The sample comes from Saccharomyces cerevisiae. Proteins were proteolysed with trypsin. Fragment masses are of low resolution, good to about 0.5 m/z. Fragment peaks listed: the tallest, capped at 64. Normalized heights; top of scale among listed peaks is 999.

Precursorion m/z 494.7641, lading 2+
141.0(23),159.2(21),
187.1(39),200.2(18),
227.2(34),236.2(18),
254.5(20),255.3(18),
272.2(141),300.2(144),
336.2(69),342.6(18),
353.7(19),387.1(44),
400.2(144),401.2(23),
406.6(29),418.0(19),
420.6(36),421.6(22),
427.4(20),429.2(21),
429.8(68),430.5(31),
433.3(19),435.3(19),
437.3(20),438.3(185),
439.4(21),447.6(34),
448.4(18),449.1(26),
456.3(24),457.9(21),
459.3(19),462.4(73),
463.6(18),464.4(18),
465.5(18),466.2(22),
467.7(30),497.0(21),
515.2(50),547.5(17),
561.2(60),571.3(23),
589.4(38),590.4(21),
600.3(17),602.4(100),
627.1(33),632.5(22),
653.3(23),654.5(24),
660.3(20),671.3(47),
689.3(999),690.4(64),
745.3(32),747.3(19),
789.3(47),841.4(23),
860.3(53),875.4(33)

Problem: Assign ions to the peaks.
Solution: [(400.2, "y3"), (515.2, "y4"), (602.4, "y5"), (689.3, "y6"), (875.4, "y7"), (438.3, "y7²⁺"), (300.2, "b2"), (387.1, "b3"), (589.4, "b5"), (745.3, "b6"), (671.3, "y6-H2O"), (456.3, "b4-H2O"), (571.3, "b5-H2O"), (272.2, "a2"), (561.2, "a5"), (159.2, "immonium W"), (401.2, "y3 isotope"), (690.4, "y6 isotope")]

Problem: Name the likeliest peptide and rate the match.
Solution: IWSSDRPK
Estimated probability: 99%
Close rivals: nothing close

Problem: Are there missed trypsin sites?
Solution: No.